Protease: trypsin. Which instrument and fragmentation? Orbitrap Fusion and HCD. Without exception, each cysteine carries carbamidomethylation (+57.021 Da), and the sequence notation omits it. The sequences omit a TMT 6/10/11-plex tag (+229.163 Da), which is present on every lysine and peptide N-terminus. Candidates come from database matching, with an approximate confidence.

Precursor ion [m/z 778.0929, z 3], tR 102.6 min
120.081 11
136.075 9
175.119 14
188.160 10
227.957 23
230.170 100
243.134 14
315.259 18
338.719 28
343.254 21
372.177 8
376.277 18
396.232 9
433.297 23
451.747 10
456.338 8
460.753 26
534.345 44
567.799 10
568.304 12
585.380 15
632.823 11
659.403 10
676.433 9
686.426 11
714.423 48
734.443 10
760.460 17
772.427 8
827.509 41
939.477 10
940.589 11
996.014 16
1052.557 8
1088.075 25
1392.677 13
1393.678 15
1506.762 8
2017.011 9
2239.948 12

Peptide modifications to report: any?
The answer is no.

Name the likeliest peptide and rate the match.
ILEELIEEVDEDKSGR (confidence 99%)

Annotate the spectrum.
175.12: y1 +R | 676.43: y4 +KSG | 338.72: y4(2+) | 396.23: y5(2+) +D | 460.75: y6(2+) +E | 567.80: y8(2+) +VD | 1392.68: y10 +EE | 343.25: b1 +I | 456.34: b2 +L | 585.38: b3 +E | 714.42: b4 +E | 827.51: b5 +L | 940.59: b6 +I | 659.40: y4-NH3 | 451.75: y6-H2O(2+) | 315.26: a1 | 686.43: a4 | 243.13: int LE | 372.18: int LEE | 230.17: intact tag | 568.30: y8(2+) iso1 | 1393.68: y10 iso1

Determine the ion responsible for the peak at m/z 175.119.
Peak m/z 175.119 -> y1: the last residue (R), charge 1+.